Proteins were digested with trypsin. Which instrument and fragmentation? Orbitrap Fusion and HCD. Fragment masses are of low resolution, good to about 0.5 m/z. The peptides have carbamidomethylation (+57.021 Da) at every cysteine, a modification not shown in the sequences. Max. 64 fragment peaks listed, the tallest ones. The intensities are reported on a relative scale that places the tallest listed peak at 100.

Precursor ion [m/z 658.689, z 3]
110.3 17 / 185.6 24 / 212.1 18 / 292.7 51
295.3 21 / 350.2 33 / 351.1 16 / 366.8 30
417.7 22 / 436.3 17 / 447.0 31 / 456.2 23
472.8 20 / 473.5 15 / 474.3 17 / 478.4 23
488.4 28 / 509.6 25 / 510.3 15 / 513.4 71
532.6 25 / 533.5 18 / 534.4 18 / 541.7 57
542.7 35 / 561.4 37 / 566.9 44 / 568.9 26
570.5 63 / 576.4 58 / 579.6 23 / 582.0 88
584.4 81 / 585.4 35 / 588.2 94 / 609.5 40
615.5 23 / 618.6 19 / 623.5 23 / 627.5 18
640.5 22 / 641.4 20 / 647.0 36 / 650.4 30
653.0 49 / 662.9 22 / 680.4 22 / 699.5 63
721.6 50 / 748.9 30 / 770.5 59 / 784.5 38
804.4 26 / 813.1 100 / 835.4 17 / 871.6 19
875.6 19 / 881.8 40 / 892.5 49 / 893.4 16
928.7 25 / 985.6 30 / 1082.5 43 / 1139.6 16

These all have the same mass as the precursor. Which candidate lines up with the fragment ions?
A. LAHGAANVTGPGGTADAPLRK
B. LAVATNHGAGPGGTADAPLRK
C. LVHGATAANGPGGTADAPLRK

Answer: C
Matched b and y ion counts: 18 for A, 19 for B and 27 for C.

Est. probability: 0.99
Fragment assignments:
813.1 → y18^2
588.2 → y19^3
584.4 → y5
513.4 → y4
699.5 → y6
570.5 → y12^2
770.5 → y7
541.7 → y11^2
292.7 → y5^2
721.6 → b8
653.0 → precursor-18^3
892.5 → b10
1082.5 → y11
881.8 → y19^2
784.5 → y17^2
561.4 → b6-18 or y12-18^2
585.4 → y5 13C
350.2 → b3
447.0 → b10^2
985.6 → y10
748.9 → y16^2
650.4 → b7
928.7 → y9
478.4 → b5
662.9 → y14^2
618.6 → y13-18^2
871.6 → y8
627.5 → y13^2
835.4 → b9
436.3 → y8^2 or y14-18^3
110.3 → immonium H
893.4 → b10 13C
1139.6 → y12